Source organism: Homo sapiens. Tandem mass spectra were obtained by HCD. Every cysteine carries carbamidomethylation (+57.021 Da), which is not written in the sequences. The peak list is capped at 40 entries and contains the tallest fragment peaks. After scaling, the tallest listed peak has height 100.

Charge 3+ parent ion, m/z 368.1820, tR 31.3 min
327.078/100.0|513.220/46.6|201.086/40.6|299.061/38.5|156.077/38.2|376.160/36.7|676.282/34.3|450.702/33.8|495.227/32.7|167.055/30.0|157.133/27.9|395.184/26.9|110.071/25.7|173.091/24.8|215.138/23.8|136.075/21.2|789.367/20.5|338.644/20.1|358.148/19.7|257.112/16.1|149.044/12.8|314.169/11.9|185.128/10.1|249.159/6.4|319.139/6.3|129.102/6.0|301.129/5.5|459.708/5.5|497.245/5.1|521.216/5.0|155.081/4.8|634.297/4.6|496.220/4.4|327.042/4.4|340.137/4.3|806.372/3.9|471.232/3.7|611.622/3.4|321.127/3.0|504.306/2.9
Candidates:
* LAELYHGYH, probability 99%
Elemental formula: C52H71N13O14
Precursor mass error: -0.2 ppm
Bonds covered: 8 of 8
Precursor neutral mass: 1101.524 Da
Residues the ladder does not order: none
Ions assigned:
| m/z | ion |
|---|---|
| 156.077 | y1 |
| 319.139 | y2 |
| 376.160 | y3 |
| 513.220 | y4 |
| 257.112 | y4²⁺ |
| 676.282 | y5 |
| 338.644 | y5²⁺ |
| 789.367 | y6 |
| 395.184 | y6²⁺ |
| 459.708 | y7²⁺ |
| 495.227 | y8²⁺ |
| 185.128 | b2 |
| 314.169 | b3 |
| 301.129 | y2-H2O |
| 358.148 | y3-H2O |
| 450.702 | y7-H2O²⁺ |
| 157.133 | a2 |
| 173.091 | int(AE-CO) |
| 201.086 | int(AE) |
| 471.232 | int(LYHG) |
| 521.216 | int(YHGY) |
| 110.071 | imm H |
| 136.075 | imm Y |